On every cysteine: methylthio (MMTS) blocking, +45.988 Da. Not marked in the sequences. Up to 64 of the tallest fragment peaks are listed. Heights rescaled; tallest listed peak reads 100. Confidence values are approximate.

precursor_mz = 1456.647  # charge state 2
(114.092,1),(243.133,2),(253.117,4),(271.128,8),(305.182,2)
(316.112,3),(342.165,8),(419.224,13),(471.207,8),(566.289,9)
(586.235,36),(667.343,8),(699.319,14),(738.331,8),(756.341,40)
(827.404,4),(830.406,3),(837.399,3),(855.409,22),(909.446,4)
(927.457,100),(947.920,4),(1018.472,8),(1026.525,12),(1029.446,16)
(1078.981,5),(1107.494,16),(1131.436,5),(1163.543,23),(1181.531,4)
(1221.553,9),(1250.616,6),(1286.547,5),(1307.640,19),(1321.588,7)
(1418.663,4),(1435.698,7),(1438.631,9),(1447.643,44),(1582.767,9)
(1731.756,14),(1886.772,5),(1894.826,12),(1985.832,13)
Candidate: [Acetyl]-VEAEDLGVYYCFQGSHVPYTFGGGTK - 90%
Modifications: acetylation on the N-terminus | Molecular formula: C132H186N30O41S2 | Explained intensity: 92% | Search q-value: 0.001 | Order not shown by the fragments: V1-E2, S15-H16, G24-K26
Peak labels: y9 (927.457), p-H2O++ (1447.643), b7 (756.341), b5 (586.235), b8 (855.409), y13 (1307.640), y20++ (1107.494), y18++ (1029.446), b6 (699.319), y16 (1731.756), b17 (1985.832), y5 (419.224), y17 (1894.826), y10 (1026.525), y22++ (1221.553), y6 (566.289), y15 (1582.767), y7 (667.343), b7-H2O (738.331), b3 (342.165), b4 (471.207), b9 (1018.472), b2 (271.128), y14 (1435.698), y24++ (1321.588), y12 (1250.616), b16 (1886.772), y19++ (1078.981), y17++ (947.920), y14-NH3 (1418.663), b10 (1181.531), b2-H2O (253.117), y9-H2O (909.446), int(AED) (316.112), b8-H2O (837.399), y8 (830.406), y3 (305.182), a2 (243.133), a1 (114.092)

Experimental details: Digest: trypsin. Instrument: LTQ Orbitrap Elite.